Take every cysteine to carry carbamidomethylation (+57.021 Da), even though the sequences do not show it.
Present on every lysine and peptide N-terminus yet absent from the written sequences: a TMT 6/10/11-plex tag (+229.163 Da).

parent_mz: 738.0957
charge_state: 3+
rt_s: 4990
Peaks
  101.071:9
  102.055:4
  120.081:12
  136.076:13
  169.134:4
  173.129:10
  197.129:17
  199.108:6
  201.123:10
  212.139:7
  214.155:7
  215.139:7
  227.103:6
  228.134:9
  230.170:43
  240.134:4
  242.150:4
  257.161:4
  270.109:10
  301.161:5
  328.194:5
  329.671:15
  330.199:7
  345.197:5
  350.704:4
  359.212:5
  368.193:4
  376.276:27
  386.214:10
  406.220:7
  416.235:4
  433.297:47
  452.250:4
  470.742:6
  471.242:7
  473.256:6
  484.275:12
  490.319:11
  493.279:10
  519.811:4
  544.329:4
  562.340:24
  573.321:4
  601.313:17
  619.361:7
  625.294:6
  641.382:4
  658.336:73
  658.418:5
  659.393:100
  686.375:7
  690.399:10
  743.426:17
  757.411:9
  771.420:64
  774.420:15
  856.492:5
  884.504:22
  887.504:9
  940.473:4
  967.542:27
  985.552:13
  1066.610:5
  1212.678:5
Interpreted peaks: 376.276 -> y1 +K, 433.297 -> y2 +G, 562.340 -> y3 +E, 659.393 -> y4 +P, 330.199 -> y4++, 774.420 -> y5 +D, 887.504 -> y6 +L, 345.197 -> b1 +D, 416.235 -> b2 +A, 473.256 -> b3 +G, 601.313 -> b4 +Q, 658.336 -> b5 +G, 771.420 -> b6 +L, 884.504 -> b7 +L, 985.552 -> b8 +T, 1212.678 -> b10 +VQ, 544.329 -> y3-H2O, 641.382 -> y4-H2O, 967.542 -> b8-H2O, 1066.610 -> b9-H2O, 573.321 -> a4, 743.426 -> a6, 173.129 -> int. TV-CO, 197.129 -> int. LT-H2O, 199.108 -> int. PE-CO, 201.123 -> int. TV, 214.155 -> int. QI-CO, 215.139 -> int. LT, 227.103 -> int. PE, 228.134 -> int. VQ, 242.150 -> int. QI, 101.071 -> Imm-Q, 102.055 -> Imm-E, 230.170 -> whole tag
Putative peptide: DAGQGLLTVQILDPEGK, 99%
Modifications: only the fixed ones
Chemical formula: C92[13C]8H168N22[15N]2O31
Calculated mass: 2211.2516 Da
Error: +6.2 ppm
Share of listed intensity explained: 75%
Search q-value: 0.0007
Organism: Mus musculus
Observed mass: 2211.265 Da

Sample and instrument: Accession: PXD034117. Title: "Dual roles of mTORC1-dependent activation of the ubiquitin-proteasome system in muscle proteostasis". The sample derives from Mus musculus. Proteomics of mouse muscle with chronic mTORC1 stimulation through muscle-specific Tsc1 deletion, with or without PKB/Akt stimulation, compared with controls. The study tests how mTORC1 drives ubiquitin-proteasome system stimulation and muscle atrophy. Sample details: material: skeletal muscle. Proteolysis: trypsin. Which instrument? Q Exactive HF.